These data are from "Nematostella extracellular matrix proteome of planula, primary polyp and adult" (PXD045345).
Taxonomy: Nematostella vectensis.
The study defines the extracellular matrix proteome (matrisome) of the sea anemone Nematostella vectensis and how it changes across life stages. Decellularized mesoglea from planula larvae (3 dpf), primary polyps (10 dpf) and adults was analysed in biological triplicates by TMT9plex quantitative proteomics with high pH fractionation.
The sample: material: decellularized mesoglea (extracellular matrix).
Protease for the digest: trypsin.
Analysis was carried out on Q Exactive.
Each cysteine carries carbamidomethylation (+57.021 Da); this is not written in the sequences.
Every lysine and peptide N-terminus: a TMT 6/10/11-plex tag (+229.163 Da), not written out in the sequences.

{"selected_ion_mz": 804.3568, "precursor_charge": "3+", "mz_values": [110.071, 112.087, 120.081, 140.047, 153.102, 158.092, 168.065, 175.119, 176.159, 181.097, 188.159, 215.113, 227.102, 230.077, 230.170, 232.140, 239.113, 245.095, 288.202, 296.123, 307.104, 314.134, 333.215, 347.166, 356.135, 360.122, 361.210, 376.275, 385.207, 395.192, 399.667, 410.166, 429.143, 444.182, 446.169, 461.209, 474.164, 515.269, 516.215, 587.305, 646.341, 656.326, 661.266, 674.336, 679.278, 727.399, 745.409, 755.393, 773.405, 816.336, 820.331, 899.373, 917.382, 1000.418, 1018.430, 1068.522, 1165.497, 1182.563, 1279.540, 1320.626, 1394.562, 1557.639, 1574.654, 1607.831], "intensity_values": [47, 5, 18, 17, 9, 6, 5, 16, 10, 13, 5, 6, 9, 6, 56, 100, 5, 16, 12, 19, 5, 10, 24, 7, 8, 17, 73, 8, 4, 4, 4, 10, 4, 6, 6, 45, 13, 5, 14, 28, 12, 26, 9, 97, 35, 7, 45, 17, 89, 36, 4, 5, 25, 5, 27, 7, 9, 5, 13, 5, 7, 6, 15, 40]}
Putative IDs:
1) MPESVPM[Oxidation]DNFTTHW[Dioxidation]NDGR, medium, 75%
2) MPESVP[Oxidation]MDNFTTHW[Dioxidation]NDGR, very low, 15%
Source protein: Calponin-homology (CH) domain-containing protein (NEMVEDRAFT_v1g239614, A7RNL3) | Location: 500-517 | Neutral mass: 2410.049 Da
Peaks accounted for, taking the likeliest candidate:
110.07 → H immonium
112.09 → R-17 immonium
120.08 → F immonium
158.09 → y1-17
175.12 → y1
215.11 → y2-17
227.10 → int. PE
230.08 → int. DN
230.17 → cleaved tag
232.14 → y2
239.11 → int. TH
245.10 → int. PM[Oxidation]
296.12 → int. PES-18
314.13 → int. PES
333.22 → a1
347.17 → y3
356.14 → int. HW[Dioxidation]
360.12 → int. PM[Oxidation]D
361.21 → b1
399.67 → y6-18^2
444.18 → y4-17
461.21 → y4
474.16 → int. PM[Oxidation]DN
587.31 → b3
646.34 → a4
656.33 → b4-18
661.27 → y5-18
674.34 → b4
679.28 → y5
745.41 → a5
755.39 → b5-18
773.41 → b5
816.34 → y6
899.37 → y7-18
917.38 → y7
1000.42 → y8-18
1018.43 → y8
1068.52 → b8-64
1165.50 → y9
1182.56 → b9-64
1279.54 → y10
1394.56 → y11
1574.65 → y13-64